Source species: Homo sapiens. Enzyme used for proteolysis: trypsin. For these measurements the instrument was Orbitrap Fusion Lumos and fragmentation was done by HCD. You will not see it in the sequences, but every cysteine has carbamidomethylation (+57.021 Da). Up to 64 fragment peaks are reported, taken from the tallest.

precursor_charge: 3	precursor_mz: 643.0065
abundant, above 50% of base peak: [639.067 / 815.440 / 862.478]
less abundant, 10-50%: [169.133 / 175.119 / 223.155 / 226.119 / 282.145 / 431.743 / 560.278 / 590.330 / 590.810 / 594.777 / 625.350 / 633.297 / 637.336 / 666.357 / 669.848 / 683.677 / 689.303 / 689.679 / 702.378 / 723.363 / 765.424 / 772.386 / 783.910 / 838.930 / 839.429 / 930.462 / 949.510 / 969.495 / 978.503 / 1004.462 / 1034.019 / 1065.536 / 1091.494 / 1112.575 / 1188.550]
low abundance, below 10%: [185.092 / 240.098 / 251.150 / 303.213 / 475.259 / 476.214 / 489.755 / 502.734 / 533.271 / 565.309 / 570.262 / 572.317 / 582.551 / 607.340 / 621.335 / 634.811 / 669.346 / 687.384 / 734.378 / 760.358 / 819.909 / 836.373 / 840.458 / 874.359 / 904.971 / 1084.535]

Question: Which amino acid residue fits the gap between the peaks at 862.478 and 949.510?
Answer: The two peaks differ by 87.032; this matches serine (S), residue mass 87.032.

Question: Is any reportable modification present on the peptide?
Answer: None to report.

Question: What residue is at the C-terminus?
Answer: Lysine (K).

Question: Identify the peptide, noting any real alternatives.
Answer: KFNSLPQYSPVTFDRK
Estimated confidence: near certain
Other candidates: none in contention

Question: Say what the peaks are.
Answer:
y2	303.21
y4	565.31
y5	666.36
y6	765.42
y7	862.48
y7++	431.74
y8	949.51
y8++	475.26
y9	1112.58
y11++	669.35
b5	590.33
b6	687.38
b7	815.44
b8	978.50
b8++	489.76
b9	1065.54
b9++	533.27
b5-H2O	572.32
parent-NH3+++	637.34
internal PQYS	476.21
y11++ 13C	669.85

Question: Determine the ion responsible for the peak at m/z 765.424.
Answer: The peak at m/z 765.424 is assigned to y6, which represents the last 6 residues (VTFDRK), charge 1+.

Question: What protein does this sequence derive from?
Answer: HMG box transcription factor BBX (BBX, Q8WY36), residues 696 to 711.

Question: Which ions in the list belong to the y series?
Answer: y2, y4, y5, y6, y7, y8, y9 and y11.